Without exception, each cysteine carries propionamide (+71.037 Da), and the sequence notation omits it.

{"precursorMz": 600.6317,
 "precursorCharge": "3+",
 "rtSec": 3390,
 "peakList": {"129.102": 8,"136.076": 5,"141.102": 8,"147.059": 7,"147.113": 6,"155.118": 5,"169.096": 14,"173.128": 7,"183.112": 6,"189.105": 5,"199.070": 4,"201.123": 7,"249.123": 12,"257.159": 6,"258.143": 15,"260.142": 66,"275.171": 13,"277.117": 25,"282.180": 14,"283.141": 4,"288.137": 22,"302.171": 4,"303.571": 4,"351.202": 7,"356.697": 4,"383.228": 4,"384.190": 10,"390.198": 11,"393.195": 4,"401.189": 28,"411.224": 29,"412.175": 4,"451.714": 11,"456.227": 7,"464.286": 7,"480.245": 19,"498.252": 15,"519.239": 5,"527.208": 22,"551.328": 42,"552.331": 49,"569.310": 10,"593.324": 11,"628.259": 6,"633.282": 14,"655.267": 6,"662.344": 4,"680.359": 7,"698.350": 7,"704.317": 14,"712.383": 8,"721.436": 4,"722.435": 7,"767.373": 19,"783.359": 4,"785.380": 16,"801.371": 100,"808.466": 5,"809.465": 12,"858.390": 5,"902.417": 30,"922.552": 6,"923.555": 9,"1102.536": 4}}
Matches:
* CIPALESITPANEDQK (99%)
Elemental formula: C76H126N20O28S; Theoretical neutral mass: 1798.8771 Da; Precursor mass error: -2.1 ppm; Matched intensity: 66%; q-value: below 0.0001
Fragment assignments: y1-H2O at 129.102, PA-CO internal at 141.102, a1 at 147.059, y1 at 147.113, PA internal at 169.096, SI-CO internal at 173.128, SI-H2O internal at 183.112, SI internal at 201.123, y2-H2O at 257.159, y2-NH3 at 258.143, a2 at 260.142, y2 at 275.171, IPA internal at 282.180, PAN internal at 283.141, b2 at 288.137, SIT internal at 302.171, ITPA internal at 383.228, y3 at 390.198, y7 2+ at 401.189, PALE internal at 411.224, y8 2+ at 451.714, b4 at 456.227, PALES internal at 498.252, y4 at 519.239, PANED internal at 527.208, b5 at 569.310, y5 at 633.282, PANEDQ internal at 655.267, b6 at 698.350, y6 at 704.317, b7-H2O at 767.373, y7-H2O at 783.359, b7 at 785.380, y7 at 801.371, y8 at 902.417, y10 at 1102.536

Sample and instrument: The sample comes from Bos taurus. The protease used was trypsin. Tandem mass spectra were obtained on Q Exactive HF.